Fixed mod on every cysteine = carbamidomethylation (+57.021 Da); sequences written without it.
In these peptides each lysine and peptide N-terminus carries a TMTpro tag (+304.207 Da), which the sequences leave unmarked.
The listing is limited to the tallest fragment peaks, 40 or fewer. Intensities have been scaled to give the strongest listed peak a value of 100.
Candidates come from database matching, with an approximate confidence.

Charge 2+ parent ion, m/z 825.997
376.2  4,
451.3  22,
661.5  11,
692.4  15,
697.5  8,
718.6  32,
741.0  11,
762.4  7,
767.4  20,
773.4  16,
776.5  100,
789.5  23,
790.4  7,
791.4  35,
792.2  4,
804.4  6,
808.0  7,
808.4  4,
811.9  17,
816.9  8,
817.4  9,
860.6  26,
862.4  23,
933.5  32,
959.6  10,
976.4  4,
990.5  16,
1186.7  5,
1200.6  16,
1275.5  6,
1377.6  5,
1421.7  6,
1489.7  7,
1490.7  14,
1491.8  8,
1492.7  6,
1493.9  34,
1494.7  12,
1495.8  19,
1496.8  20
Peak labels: 451.3 [y(1)]; 661.5 [y(3)]; 718.6 [y(4)]; 789.5 [y(5)]; 860.6 [y(6)]; 959.6 [y(7)]; 1186.7 [y(9)]; 692.4 [b(3)]; 791.4 [b(4)]; 862.4 [b(5)]; 933.5 [b(6)]; 990.5 [b(7)]; 1200.6 [b(9)]; 773.4 [b(4)-H2O]; 816.9 [parent-H2O++]; 790.4 [y(5) isotope]; 792.2 [b(4) isotope]
Top candidate: CNLVAAGPIK
Match confidence: 99%
Modifications: only the fixed ones
Molecular formula: C61[13C]14H129N15[15N]4O19S
Share of listed intensity explained: 47%
Neutral mass: 1649.979 Da
Residues whose order the peaks leave open: N2-L3, P8-I9

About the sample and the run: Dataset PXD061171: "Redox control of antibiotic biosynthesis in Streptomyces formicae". The sample analysed here came from Streptomyces formicae. Conditions of this sample: material: whole-cell biomass; medium: SFM agar; time: 5 days growth. Proteolysis: trypsin. Mass spectrometer Orbitrap Eclipse, fragmentation CID. Fragment tolerance: 0.5 m/z.